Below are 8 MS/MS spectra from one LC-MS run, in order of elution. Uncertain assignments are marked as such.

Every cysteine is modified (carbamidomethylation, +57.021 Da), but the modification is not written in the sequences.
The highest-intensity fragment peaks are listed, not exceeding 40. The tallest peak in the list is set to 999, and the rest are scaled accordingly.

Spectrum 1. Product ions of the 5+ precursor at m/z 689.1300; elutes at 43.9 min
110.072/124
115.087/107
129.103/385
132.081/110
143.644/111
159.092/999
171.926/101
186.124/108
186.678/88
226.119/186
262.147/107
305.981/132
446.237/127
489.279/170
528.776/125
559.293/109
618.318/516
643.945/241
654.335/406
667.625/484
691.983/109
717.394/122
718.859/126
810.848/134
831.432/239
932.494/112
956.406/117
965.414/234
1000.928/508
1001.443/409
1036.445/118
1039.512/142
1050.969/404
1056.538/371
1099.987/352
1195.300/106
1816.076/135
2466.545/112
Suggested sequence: EQHGRDESVHRCEPPDAVVWPQNVEQVSR with an M+1 precursor
Estimated confidence: highly likely, 90%
Mods: only the fixed ones
Source protein: Probable D-lactate dehydrogenase, mitochondrial (LDHD, Q86WU2)
Measured neutral mass: 3440.614 Da (M+1 peak)
Order not fixed by the main ion series: E1-E13, P14-D16, P21-Q22, Q26-V27, S28-R29
Identified fragments:
imm W 159.092
y5 618.318
b17^2+ 1000.928
b17^3+ 667.625
y9 1056.538
b19^2+ 1099.987
b16^3+ 643.945
y7 831.432
b16^2+ 965.414
int PQ 226.119
y4 489.279
y9-NH3 1039.512
b13^2+ 810.848
y9^2+ 528.776
imm H 110.072
y6 717.394
b16-H2O^2+ 956.406
y2 262.147

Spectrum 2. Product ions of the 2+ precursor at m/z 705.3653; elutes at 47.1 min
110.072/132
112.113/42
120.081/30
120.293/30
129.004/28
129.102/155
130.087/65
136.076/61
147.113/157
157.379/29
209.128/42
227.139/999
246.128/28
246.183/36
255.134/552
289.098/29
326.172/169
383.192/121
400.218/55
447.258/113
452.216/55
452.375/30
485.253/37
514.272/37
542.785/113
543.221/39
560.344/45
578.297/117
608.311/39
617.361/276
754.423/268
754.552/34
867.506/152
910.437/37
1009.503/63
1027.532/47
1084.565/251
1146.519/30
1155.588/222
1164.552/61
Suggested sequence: [Delta:H(2)C(2)]-DLAGCIHGLSNVK
Estimated confidence: highly likely, 85%
Mods: an acetaldehyde adduct on the N-terminus
Precursor mass error: +2.0 ppm
Source protein: Isocitrate dehydrogenase [NADP], mitochondrial (IDH2, P48735)
Measured neutral mass: 1408.716 Da
Order not fixed by the main ion series: D1-L2, S10-N11
Identified fragments:
a2 227.139
b2 255.134
y6 617.361
y7 754.423
y10 1084.565
y11 1155.588
b3 326.172
y1 147.113
y1-H2O 129.102
y8 867.506
imm H 110.072
b4 383.192
y11^2+ 578.297
y4 447.258
y10^2+ 542.785
y1-NH3 130.087
b11 1164.552
y9 1027.532
y5 560.344
b5 543.221
y9^2+ 514.272
y2 246.183
b11-H2O 1146.519
int AGC 289.098

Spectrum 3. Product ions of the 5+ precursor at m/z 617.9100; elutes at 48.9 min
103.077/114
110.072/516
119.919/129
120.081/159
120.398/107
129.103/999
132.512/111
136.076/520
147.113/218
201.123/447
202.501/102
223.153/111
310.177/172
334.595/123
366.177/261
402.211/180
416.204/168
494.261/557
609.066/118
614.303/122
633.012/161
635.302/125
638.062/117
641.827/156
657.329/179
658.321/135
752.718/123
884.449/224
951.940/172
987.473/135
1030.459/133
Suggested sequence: DLHIQSHISENRDEVEAVKNLYPSYK with an M+1 precursor
Estimated confidence: more likely than not, 75%
Next best: DLHIQSHISEN[Deamidated]RDEVEAVKNLYPSYK - less likely, 10%; DLHIQSHISENRDEVEAVKN[Deamidated]LYPSYK - less likely, 5%
A deamidated peptide is hard to tell from a heavier isotope of the unmodified one.
Source protein: Guanine deaminase (GDA, Q9Y2T3)
Measured neutral mass: 3084.514 Da (M+1 peak)
Identified fragments (top candidate):
y1-H2O 129.103
y4 494.261
imm Y 136.076
imm H 110.072
a2 201.123
b3 366.177
y7 884.449
y1 147.113
y5 657.329
y2 310.177
b16^2+ 951.940
b7^2+ 416.204
b17^2+ 987.473
precursor-NH3^5+ 614.303

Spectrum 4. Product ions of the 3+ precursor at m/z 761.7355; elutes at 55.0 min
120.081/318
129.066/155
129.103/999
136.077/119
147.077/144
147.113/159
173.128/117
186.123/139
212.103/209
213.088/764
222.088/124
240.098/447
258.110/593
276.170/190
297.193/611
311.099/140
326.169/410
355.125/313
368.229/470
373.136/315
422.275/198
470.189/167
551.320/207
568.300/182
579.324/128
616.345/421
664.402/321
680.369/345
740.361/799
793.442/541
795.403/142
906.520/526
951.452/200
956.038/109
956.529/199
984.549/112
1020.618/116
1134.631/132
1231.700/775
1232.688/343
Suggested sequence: [Formyl]-TQDPAKAPNTPDILEIEFKK
Estimated confidence: highly likely, 90%
Mods: formylation on the N-terminus
Precursor mass error: +2.3 ppm
Source protein: Argininosuccinate synthase (ASS1, P00966)
Measured neutral mass: 2282.185 Da
Order not fixed by the main ion series: T1-Q2, A5-A7, P8-N9, D12-I13, F18-K19
Identified fragments:
y1-H2O 129.103
b7 740.361
y10 1231.700
int DP 213.088
int PAK 297.193
b2 258.110
y6 793.442
y7 906.520
int PAKA 368.229
b2-H2O 240.098
y10^2+ 616.345
int PDI 326.169
y5 664.402
imm F 120.081
b3 373.136
b3-H2O 355.125
int PN 212.103
y4 551.320
b9 951.452
y3 422.275
int FK 276.170
int PDILE 568.300
b4 470.189
y1 147.113
y9 1134.631
int PAKAPN 579.324
y17^2+ 956.038

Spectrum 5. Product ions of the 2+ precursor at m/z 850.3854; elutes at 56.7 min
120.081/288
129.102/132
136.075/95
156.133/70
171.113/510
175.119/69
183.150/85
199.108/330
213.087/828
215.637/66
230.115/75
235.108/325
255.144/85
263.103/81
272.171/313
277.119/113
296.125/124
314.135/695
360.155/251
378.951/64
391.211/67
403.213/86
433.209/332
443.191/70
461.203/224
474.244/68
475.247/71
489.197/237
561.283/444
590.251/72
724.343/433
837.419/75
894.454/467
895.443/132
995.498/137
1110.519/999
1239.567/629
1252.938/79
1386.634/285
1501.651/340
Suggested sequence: TPDFES[Formyl]TGLYSAMPR
Estimated confidence: highly likely, 90%
Mods: formylation on S6
Precursor mass error: +0.2 ppm
Source protein: Glycine amidinotransferase, mitochondrial (GATM, P50440)
Measured neutral mass: 1698.756 Da
Order not fixed by the main ion series: T1-P2
Identified fragments:
y10 1110.519
int PD 213.087
b3 314.135
y11 1239.567
a2 171.113
y8 894.454
y5 561.283
y6 724.343
y13 1501.651
a4 433.209
b2 199.108
int DF-CO 235.108
y2 272.171
imm F 120.081
y12 1386.634
int PDF 360.155
int PDFE 489.197
b4 461.203
y9 995.498
b3-H2O 296.125
int FE 277.119
imm Y 136.075
y3 403.213
y2-NH3 255.144
int DF 263.103
y7 837.419
b5 590.251
b4-H2O 443.191
y1 175.119
y4 474.244

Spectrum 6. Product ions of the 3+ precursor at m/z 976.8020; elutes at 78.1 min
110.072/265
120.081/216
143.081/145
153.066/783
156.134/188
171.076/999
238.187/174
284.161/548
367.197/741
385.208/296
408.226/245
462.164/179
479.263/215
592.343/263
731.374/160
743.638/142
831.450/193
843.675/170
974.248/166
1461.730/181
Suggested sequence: [Acetyl]-AGLTMNDIDAFEFHEAFSGQILANFK
Estimated confidence: about even, 40%
Measured neutral mass: 2927.384 Da
Identified fragments:
b2 171.076
b2-H2O 153.066
b4-H2O 367.197
b3 284.161
b4 385.208
imm H 110.072
y5 592.343
y3 408.226
imm F 120.081
y4 479.263
y13 1461.730
int TMND 462.164
y13^2+ 731.374
a2 143.081

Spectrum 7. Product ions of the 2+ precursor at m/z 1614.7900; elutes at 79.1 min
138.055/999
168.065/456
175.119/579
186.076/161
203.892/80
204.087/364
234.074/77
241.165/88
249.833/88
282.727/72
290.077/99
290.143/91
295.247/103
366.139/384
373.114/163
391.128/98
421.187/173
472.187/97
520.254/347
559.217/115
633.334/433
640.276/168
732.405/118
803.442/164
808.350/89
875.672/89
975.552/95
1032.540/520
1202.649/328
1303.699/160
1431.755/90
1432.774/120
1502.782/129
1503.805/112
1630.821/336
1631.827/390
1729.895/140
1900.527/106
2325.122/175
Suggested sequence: SVCETVLM[Oxidation]DFDALVQ[Deamidated]AQTGLGTAAVIVMDR with an M+1 precursor
Estimated confidence: about even, 55%
Next best: SVCETVLM[Oxidation]DFDALVQAQTGLGTAAVIVMDR with an M+2 precursor - less likely, 35%
A deamidated peptide is hard to tell from a heavier isotope of the unmodified one.
Source protein: NADH dehydrogenase [ubiquinone] flavoprotein 1, mitochondrial (NDUFV1, P49821)
Measured neutral mass: 3227.565 Da (M+1 peak)
Identified fragments (top candidate):
y1 175.119
y10 1032.540
y5 633.334
y16 1631.827
y4 520.254
y12 1202.649
y3 421.187
y7 803.442
int CET-H2O 373.114
y13 1303.699
y15 1502.782
y6 732.405
b5-H2O 559.217
int CE 290.077
int CET 391.128
y2 290.143
y14 1431.755

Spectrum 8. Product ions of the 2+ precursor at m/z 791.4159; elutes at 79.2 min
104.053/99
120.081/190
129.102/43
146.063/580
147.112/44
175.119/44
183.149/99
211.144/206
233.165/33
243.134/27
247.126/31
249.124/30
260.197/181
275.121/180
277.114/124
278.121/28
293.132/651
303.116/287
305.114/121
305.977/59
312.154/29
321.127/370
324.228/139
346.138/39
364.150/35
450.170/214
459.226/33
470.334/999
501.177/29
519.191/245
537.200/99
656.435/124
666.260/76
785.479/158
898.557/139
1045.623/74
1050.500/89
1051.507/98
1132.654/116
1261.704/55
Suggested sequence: [Delta:H(2)C(2)]-M[Oxidation]FESFIESVPLLK
Estimated confidence: highly likely, 85%
Mods: an acetaldehyde adduct on the N-terminus and oxidation on M1
Precursor mass error: +0.8 ppm
Source protein: cAMP-dependent protein kinase type II-alpha regulatory subunit (PRKAR2A, P13861)
Measured neutral mass: 1580.817 Da
Order not fixed by the main ion series: M1-F2, S8-V9, P10-L11
Identified fragments:
y4 470.334
a2 293.132
a1 146.063
b2 321.127
b2-H2O 303.116
b4-H2O 519.191
b3 450.170
int PL 211.144
imm F 120.081
y2 260.197
y7 785.479
y8 898.557
int PLL 324.228
y6 656.435
y10 1132.654
imm M 104.053
int PL-CO 183.149
b4 537.200
b5-H2O 666.260
y9 1045.623
y11 1261.704
y1 147.112
y1-H2O 129.102
int FES-H2O 346.138
int FES 364.150
int IE 243.134

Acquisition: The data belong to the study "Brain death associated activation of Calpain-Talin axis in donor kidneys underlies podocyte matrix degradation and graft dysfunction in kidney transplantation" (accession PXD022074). Species: Homo sapiens. Cleaved with trypsin. For these measurements the instrument was Q Exactive HF.